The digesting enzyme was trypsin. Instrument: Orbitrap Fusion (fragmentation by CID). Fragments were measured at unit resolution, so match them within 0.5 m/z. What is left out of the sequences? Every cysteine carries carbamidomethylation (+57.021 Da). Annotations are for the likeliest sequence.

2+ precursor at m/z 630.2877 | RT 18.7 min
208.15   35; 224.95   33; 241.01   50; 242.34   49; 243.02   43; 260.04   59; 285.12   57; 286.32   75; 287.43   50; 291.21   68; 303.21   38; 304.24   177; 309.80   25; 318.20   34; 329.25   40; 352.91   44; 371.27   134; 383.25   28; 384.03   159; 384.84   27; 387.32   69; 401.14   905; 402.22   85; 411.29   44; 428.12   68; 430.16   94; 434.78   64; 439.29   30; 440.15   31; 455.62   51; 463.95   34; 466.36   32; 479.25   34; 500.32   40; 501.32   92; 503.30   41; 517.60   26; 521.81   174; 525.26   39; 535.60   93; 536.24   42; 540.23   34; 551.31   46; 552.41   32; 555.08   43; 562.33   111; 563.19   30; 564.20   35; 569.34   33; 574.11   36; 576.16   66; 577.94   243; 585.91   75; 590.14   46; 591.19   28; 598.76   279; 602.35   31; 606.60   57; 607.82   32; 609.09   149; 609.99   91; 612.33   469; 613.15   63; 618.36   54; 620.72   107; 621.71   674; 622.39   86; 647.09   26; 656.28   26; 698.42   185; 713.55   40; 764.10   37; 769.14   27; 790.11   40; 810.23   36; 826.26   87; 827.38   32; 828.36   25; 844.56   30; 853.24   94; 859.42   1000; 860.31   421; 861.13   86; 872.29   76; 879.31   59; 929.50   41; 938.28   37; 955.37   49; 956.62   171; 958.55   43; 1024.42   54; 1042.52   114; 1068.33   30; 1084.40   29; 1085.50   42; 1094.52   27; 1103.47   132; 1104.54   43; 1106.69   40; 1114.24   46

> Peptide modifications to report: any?
The answer is no.

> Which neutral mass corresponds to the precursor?
Result 1258.561 Da; calc: (m/z − 1.00728) × 2.

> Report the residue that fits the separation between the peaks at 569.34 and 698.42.
The two peaks differ by 129.08; this matches glutamate (E), residue mass 129.04.

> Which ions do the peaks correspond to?
y2: 304.24
b3-H2O: 383.25
b3: 401.14
b3 iso1: 402.22
y7 2+: 430.16
b5-H2O: 551.31
y4: 562.33
y4 iso1: 563.19
b5: 569.34
precursor-H2O 2+: 621.71
b6: 698.42
y7: 859.42
y7 iso1: 860.31
y9: 1103.47
y9 iso1: 1104.54

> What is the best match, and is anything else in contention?
REDPAEEEER - 0.99